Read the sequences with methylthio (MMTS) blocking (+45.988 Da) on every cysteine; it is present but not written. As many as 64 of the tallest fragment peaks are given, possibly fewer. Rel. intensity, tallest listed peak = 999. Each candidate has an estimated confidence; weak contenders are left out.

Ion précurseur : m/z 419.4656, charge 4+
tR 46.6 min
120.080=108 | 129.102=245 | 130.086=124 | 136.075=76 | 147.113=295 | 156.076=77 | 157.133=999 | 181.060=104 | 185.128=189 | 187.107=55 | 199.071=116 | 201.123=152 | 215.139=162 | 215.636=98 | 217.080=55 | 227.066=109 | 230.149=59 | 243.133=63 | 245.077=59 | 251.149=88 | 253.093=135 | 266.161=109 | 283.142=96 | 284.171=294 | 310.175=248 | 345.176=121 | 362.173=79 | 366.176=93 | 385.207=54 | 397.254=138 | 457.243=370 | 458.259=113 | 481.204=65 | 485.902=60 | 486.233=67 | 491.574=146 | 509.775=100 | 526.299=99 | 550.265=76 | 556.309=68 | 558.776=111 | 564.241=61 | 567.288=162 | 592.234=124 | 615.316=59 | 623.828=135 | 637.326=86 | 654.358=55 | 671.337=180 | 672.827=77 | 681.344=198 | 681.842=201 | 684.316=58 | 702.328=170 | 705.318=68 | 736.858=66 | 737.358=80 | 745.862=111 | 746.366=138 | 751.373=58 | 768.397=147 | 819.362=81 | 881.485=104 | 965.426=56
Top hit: ALEDLDHLNQQ[Deamidated]IHK
Conf.: fairly high, 95%
Next best: none
Elemental formula: C72H115N21O25
Calculated monoisotopic mass: 1673.8373 Da
Error: -2.4 ppm
Intensity explained: 62%
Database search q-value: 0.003
Measured neutral mass: 1673.833 Da
Residues the ladder does not order: A1-L2
Peak annotations: 157.133 -> a2, 147.113 -> y1, 284.171 -> y2, 129.102 -> y1-H2O, 681.842 -> y11²⁺ M+1, 681.344 -> y11²⁺, 185.128 -> b2, 215.139 -> internal LE-CO, 567.288 -> y9²⁺, 768.397 -> y6, 397.254 -> y3, 746.366 -> y12²⁺ M+1, 253.093 -> internal DH, 623.828 -> y10²⁺, 130.086 -> y1-NH3, 558.776 -> y9-NH3²⁺, 745.862 -> y12²⁺, 266.161 -> y2-H2O, 227.066 -> internal ED-H2O, 881.485 -> y7, 509.775 -> y8²⁺, 526.299 -> y4, 366.176 -> internal LDH, 251.149 -> internal HL, 637.326 -> y5-NH3, 737.358 -> y12-NH3²⁺, 672.827 -> y11-NH3²⁺, 736.858 -> y12-H2O²⁺, 481.204 -> internal DLDH, 243.133 -> internal LE, 615.316 -> y10-NH3²⁺, 245.077 -> internal ED, 751.373 -> y6-NH3, 217.080 -> internal ED-CO, 654.358 -> y5

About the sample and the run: Protease used: trypsin. Fragmentation = HCD.